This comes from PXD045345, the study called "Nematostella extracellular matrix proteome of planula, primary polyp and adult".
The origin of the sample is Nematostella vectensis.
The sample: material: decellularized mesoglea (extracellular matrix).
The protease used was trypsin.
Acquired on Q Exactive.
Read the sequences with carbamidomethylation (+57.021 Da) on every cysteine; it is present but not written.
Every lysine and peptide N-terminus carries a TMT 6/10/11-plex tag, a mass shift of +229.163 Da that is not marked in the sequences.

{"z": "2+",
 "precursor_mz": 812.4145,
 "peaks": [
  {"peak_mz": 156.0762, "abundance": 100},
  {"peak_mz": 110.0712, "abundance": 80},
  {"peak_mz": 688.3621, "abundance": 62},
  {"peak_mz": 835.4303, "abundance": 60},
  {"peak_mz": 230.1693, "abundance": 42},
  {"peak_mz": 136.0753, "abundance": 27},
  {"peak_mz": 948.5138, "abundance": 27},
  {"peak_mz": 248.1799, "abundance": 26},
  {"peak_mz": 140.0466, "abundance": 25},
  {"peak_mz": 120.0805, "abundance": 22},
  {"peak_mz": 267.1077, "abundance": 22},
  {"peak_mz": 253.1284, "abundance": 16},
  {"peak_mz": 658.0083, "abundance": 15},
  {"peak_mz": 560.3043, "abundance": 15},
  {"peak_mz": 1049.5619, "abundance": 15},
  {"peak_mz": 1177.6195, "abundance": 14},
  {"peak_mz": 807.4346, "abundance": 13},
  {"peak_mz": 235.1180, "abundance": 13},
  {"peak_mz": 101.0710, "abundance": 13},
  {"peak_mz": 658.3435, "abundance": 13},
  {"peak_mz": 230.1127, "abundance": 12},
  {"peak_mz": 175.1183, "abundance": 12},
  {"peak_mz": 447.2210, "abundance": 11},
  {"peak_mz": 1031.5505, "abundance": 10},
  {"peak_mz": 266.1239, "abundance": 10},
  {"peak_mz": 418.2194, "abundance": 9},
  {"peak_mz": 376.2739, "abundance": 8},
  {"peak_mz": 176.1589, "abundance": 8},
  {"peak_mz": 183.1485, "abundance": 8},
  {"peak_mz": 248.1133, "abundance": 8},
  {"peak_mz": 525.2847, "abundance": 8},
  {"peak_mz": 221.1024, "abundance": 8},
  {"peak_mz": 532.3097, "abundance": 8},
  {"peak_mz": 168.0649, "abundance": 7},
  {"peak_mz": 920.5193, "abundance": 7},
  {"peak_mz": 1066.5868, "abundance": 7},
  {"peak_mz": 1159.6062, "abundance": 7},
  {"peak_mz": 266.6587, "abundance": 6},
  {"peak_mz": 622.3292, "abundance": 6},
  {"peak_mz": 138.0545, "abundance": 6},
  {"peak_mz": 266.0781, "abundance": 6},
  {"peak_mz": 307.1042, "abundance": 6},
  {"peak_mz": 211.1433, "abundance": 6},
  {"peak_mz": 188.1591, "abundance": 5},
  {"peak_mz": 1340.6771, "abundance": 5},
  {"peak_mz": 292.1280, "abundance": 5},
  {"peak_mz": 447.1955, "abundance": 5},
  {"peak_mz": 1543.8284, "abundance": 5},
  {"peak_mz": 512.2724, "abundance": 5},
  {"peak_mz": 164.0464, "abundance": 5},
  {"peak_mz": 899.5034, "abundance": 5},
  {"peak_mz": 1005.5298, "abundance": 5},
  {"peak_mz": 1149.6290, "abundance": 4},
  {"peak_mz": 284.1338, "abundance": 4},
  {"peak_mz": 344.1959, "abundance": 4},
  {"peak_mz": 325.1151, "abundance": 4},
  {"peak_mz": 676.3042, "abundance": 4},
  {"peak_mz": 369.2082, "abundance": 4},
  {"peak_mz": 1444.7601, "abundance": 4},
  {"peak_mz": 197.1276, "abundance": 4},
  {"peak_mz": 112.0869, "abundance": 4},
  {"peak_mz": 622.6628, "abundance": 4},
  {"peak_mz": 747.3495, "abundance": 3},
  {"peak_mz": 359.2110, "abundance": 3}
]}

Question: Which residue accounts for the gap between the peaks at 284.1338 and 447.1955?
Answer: Spacing 163.0617 -> tyrosine (Y), residue mass 163.0633.

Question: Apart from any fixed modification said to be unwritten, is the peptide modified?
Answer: No modifications to list.

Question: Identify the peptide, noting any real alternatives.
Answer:
#1 GCIQFITQYQH, probability 99%

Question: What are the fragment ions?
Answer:
101.0710  imm(Q)
110.0712  imm(H)
120.0805  imm(F)
136.0753  imm(Y)
156.0762  y1
230.1127  int. TQ
230.1693  whole tag
266.1239  y2-18
267.1077  y2-17
284.1338  y2
292.1280  int. QY
447.1955  y3
447.2210  b2
532.3097  a3
560.3043  b3
676.3042  y5
688.3621  b4
807.4346  a5
835.4303  b5
920.5193  a6
948.5138  b6
1031.5505  b7-18
1049.5619  b7
1149.6290  a8
1159.6062  b8-18
1177.6195  b8
1340.6771  b9

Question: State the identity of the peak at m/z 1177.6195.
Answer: Peak m/z 1177.6195 -> b8: the first 8 residues (GCIQFITQ), charge 1+.

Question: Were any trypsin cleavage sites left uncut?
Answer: Zero missed sites.

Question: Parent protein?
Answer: Protein transport protein SEC23 (NEMVEDRAFT_v1g187740, A7SB00), residues 481 to 491.